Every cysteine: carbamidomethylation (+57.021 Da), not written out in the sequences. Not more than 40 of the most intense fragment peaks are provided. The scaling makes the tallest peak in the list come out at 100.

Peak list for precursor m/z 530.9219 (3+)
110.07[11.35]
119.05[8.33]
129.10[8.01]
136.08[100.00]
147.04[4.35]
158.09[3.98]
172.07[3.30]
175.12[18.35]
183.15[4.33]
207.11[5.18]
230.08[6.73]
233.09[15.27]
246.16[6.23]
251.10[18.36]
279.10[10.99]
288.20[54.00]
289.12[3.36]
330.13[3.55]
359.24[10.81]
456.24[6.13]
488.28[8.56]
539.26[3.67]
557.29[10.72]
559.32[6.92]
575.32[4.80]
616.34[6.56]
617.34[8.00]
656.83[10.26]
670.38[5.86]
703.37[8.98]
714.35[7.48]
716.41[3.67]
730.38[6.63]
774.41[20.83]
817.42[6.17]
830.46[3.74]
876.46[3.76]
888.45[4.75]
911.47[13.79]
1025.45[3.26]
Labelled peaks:
175.12  y1+ +R
288.20  y2+ +L
575.32  y5+ +ATD
703.37  y6+ +Q
774.41  y7+ +A
911.47  y8+ +H
456.24  y8++
656.83  y12++
714.35  y13++ +D
279.10  b2+ +YD
158.09  y1-NH3+
251.10  a2+
289.12  internal-SSN
110.07  imm(H)
136.08  imm(Y)
Ranking:
* YDSSNLHAQATDLR: 0.99
Modified residues: none
Elemental formula: C66H103N21O25
Theoretical neutral mass: 1589.7434 Da
Error: +0.3 ppm
Cleavages seen: 8 of 13
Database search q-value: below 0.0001
Protein: DUF1523 family protein (Pden_3896, A1B8W8)
Neutral mass: 1589.744 Da
Residues the ladder does not order: S3-L6, A10-D12

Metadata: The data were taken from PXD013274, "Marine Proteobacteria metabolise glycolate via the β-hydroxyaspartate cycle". This sample is of Paracoccus denitrificans PD1222 origin. Sample details: strain: PD1222; material: cells; time: mid-exponential phase; extract: SDS lysate, tryptic peptides (SP3). The digestion used trypsin. Note that the instrument was Q Exactive.